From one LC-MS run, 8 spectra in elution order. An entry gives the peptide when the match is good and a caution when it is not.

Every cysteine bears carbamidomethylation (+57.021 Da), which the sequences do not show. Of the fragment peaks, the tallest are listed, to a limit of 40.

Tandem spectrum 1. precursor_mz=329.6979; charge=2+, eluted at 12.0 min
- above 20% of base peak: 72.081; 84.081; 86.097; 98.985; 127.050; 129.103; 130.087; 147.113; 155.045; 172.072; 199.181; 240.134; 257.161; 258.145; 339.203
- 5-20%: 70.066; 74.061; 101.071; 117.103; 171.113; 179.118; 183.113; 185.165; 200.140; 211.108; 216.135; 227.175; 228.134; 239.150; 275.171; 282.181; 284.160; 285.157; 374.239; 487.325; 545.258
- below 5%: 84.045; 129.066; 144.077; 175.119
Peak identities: no ion series assigned
Assignment: no confident match
Neutral mass: 657.381 Da

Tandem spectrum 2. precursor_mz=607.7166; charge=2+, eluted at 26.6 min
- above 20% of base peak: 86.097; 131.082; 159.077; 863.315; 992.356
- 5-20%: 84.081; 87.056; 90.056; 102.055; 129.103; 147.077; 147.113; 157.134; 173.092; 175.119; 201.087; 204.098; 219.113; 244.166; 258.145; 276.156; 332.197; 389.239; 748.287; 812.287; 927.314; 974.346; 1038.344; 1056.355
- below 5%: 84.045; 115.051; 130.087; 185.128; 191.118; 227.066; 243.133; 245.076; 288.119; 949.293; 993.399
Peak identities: no ion series assigned
Assignment: no peptide assigned
Neutral mass: 1213.419 Da

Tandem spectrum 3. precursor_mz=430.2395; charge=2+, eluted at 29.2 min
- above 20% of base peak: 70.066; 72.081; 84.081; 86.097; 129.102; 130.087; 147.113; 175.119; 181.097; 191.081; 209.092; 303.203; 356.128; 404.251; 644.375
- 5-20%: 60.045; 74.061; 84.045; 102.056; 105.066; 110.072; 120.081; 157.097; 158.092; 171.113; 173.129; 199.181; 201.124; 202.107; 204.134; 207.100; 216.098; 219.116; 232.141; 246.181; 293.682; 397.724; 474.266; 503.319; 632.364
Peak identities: 60.045 a1 | 84.045 imm. E-H2O | 86.097 imm. L/I | 102.056 imm. E | 158.092 y1-NH3 | 175.119 y1 | 216.098 b2 | 232.141 y2 | 474.266 y4 | 644.375 y6
Assignment: SQGIIEGR
Estimated probability: 0.45
Neutral mass: 858.464 Da

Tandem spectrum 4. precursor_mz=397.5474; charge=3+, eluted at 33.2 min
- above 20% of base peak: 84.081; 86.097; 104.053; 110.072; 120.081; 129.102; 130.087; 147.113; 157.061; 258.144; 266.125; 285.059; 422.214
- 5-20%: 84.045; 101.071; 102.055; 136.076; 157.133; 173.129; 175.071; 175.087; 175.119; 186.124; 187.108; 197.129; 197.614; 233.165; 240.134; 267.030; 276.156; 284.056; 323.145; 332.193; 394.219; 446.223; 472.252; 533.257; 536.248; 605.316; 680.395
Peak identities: 84.045 imm. E-H2O | 84.081 imm. K-NH3 | 86.097 imm. L/I | 102.055 imm. E | 129.102 y1-H2O | 130.087 y1-NH3 | 147.113 y1 | 175.071 a2 | 258.144 y2-H2O | 276.156 y2 | 605.316 y5
Assignment: SDGKVVSEIEK
Estimated probability: 0.85
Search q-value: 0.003
Protein's organism: Caenorhabditis elegans
Neutral mass: 1189.620 Da

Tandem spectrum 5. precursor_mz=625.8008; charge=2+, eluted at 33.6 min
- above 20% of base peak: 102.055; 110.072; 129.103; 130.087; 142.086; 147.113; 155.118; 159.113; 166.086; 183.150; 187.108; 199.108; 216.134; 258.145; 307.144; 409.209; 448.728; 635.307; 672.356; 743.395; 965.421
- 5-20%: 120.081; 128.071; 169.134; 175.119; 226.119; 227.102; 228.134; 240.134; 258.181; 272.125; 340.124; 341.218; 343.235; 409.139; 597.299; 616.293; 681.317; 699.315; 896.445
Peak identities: no ion series assigned
Assignment: unidentified
Neutral mass: 1249.587 Da

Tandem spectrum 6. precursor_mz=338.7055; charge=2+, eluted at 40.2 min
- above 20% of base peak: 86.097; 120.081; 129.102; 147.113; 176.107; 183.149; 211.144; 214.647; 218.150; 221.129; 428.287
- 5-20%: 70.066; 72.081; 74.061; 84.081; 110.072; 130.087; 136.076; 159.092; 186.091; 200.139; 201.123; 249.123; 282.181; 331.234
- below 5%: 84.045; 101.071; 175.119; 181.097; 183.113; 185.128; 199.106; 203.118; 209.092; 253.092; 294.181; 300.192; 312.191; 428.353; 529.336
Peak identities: no ion series assigned
Assignment: unknown
Neutral mass: 675.396 Da

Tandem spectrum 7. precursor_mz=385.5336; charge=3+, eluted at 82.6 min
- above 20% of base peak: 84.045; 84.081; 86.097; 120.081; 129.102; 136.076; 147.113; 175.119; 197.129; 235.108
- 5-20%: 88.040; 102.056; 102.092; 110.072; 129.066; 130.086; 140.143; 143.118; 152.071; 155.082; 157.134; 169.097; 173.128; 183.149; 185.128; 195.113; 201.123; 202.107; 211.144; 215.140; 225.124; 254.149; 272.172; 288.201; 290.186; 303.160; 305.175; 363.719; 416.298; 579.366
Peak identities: no ion series assigned
Assignment: unidentified
Neutral mass: 1153.579 Da

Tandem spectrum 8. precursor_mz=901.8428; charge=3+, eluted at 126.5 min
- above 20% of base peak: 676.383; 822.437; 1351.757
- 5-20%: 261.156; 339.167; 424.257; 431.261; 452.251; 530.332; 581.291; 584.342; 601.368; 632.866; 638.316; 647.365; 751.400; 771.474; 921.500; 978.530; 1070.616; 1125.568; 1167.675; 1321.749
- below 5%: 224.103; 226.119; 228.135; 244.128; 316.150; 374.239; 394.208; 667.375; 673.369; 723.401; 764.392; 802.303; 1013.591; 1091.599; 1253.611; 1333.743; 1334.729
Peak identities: no ion series assigned
Assignment: unidentified
Neutral mass: 2702.507 Da

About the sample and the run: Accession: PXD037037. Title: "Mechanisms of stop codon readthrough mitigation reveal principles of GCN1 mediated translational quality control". The study's record names Caenorhabditis elegans and Homo sapiens. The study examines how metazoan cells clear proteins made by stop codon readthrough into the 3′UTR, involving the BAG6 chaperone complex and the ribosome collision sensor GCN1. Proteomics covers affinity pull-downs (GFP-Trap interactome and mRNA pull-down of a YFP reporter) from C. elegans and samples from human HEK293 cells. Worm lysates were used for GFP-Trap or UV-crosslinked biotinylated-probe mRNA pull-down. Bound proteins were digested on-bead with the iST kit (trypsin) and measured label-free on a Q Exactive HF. The proteins were cleaved with trypsin. For these measurements the instrument was Q Exactive HF and fragmentation was done by HCD.